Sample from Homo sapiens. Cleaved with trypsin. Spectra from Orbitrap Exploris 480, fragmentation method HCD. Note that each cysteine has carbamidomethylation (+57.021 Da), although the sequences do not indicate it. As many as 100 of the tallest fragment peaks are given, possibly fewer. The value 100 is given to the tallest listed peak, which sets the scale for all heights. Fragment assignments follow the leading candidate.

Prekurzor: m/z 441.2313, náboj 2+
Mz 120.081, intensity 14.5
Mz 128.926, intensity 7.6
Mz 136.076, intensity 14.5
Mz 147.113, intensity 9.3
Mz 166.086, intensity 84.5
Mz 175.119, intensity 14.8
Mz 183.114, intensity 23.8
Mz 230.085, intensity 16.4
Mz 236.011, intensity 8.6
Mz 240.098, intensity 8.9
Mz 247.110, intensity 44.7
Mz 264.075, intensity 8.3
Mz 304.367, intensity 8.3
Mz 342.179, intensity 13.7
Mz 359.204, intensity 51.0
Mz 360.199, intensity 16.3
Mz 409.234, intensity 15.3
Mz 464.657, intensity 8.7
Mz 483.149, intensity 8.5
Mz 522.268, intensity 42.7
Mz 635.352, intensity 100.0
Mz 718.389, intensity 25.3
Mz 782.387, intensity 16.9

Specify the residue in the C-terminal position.
Arginine (R)

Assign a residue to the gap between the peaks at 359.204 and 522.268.
Taking the difference yields 163.064, in agreement with tyrosine (Y), residue mass 163.063.

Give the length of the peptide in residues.
Residues: 7.

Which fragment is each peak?
136.076 [immonium Y], 175.119 [y1], 183.114 [b2-CH4SO], 247.110 [b2], 359.204 [y3], 360.199 [b3], 409.234 [parent-CH4SO++], 522.268 [y4], 635.352 [y5], 718.389 [y6-CH4SO], 782.387 [y6]

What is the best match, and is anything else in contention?
VM(+15.99)LYPSR (very strong, 99%)